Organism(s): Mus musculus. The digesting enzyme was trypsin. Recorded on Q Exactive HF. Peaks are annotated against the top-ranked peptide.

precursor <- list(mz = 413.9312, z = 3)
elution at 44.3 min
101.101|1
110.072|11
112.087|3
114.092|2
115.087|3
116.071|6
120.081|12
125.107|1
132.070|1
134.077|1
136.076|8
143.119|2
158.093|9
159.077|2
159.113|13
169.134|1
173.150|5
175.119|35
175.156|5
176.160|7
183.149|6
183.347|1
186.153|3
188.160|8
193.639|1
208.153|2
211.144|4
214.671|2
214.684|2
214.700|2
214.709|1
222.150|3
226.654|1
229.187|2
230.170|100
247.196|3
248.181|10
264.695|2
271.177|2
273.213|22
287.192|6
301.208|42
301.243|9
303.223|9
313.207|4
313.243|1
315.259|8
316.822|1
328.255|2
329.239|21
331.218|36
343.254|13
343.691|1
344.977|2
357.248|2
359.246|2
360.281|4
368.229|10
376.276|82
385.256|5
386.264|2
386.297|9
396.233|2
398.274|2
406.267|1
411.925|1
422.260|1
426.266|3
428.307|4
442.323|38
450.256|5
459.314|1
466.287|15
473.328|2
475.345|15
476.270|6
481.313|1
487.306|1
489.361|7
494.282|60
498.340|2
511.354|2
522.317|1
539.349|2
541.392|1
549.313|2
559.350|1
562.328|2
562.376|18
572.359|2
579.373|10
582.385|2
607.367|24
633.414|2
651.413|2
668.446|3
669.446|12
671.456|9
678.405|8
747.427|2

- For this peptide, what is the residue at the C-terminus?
  Lysine (K)

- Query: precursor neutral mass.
  By the relation M = (m/z − 1.00728) × 3, M is 1238.772 Da.

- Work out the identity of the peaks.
  y1 +K(tmt) = 376.28; y2 +V = 475.35; y3 +S = 562.38; y4 +A = 633.41; b1 +(tmt)-T = 331.22; b2 +Y = 494.28; b3 +L = 607.37; b4 +A = 678.41; y1-NH3 = 359.25; b2-H2O = 476.27; b5-H2O = 747.43; a1 = 303.22; a2 = 466.29; a3 = 579.37; immonium Y = 136.08; tag ion = 230.17

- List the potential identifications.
  (tmt)-TYLASVK(tmt) - confident